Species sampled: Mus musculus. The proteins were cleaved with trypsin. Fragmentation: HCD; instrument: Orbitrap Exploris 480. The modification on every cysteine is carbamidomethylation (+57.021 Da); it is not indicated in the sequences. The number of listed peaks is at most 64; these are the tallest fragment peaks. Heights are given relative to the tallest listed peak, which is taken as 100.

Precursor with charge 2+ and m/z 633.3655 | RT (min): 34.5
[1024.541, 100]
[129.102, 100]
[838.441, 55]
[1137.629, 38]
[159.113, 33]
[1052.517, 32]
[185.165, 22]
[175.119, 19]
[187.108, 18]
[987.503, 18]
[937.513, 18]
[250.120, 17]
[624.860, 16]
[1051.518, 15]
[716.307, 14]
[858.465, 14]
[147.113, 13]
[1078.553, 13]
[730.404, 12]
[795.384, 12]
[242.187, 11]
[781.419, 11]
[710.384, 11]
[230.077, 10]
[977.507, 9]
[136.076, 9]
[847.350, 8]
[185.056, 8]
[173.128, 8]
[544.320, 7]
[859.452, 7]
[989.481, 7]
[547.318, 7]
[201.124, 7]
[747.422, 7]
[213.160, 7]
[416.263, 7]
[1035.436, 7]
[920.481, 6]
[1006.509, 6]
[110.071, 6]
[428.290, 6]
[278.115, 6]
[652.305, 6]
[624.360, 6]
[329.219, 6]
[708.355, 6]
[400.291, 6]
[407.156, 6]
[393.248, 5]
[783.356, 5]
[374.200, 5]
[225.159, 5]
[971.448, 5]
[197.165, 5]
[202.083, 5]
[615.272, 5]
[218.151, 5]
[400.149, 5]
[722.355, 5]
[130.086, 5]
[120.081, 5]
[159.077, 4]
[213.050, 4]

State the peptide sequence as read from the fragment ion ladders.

The precursor is at m/z 633.3655, its charge is 2+, and its neutral mass is 1264.716 Da.

y ions, from the C-terminus, starting at water plus a proton (19.018):
y1 175.119: +156.101 = R
y? 547.318: +372.199 = residues left unassigned
y? 710.384: +163.066 = Y
y? 781.419: +71.035 = A
y? 838.441: +57.022 = G
y? 937.513: +99.072 = V
y? 1024.541: +87.028 = S
y? 1137.629: +113.088 = L/I
Beyond the last y ion, up to the whole peptide (MH+): 128.09 = K

The b series is read from the N-terminus and starts from a proton (1.007):
b2 242.187: +241.180 = maybe K + L/I; order not shown
b3 329.219: +87.032 = S
b4 428.290: +99.071 = V

Combined: KLSVGAY[372.199 Da]R. These steps give only the mass of each gap. Read L as L or I.

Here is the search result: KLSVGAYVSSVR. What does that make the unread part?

Gap 372.199 -> VSSV (372.201)
The whole peptide comes to 1264.714 Da, against 1264.716 measured.

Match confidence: firm
Matched peaks: 136.08 = imm. Y | 175.12 = y1 | 225.16 = b2-NH3 | 242.19 = b2 | 329.22 = b3 | 400.29 = a4 | 428.29 = b4 | 547.32 = y5 | 624.36 = precursor-H2O++ | 710.38 = y6 | 781.42 = y7 | 838.44 = y8 | 920.48 = y9-NH3 | 937.51 = y9 | 1024.54 = y10 | 1137.63 = y11